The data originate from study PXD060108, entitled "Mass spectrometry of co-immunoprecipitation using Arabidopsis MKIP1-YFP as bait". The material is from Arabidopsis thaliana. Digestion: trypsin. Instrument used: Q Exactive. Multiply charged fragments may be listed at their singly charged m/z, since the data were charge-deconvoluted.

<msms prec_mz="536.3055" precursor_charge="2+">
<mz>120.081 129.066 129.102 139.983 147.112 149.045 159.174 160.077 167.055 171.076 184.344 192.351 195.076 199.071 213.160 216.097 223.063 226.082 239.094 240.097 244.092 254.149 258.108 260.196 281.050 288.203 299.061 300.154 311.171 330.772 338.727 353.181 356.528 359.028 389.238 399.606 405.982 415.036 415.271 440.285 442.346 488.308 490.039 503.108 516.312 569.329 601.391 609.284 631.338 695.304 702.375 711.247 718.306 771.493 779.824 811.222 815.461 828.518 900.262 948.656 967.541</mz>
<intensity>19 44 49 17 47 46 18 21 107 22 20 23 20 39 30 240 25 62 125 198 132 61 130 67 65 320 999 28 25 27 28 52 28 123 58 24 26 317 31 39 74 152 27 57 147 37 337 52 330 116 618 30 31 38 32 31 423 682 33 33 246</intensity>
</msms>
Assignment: NEGGIIVEIK (0.99)
Elemental formula: C47H82N12O16
Theoretical neutral mass: 1070.5972 Da
Error: -0.7 ppm
Share of listed intensity explained: 26%
Precursor neutral mass: 1070.596 Da
Order not fixed by the main ion series: N1-E2, G4-I5
Fragment matches: y1+ at 147.112 | y2+ at 260.196 | y3+ at 389.238 | y4+ at 488.308 | y5+ at 601.391 | y7+ at 771.493 | y8+ at 828.518 | b2+ at 244.092 | y1-H2O+ at 129.102 | b2-H2O+ at 226.082 | a2+ at 216.097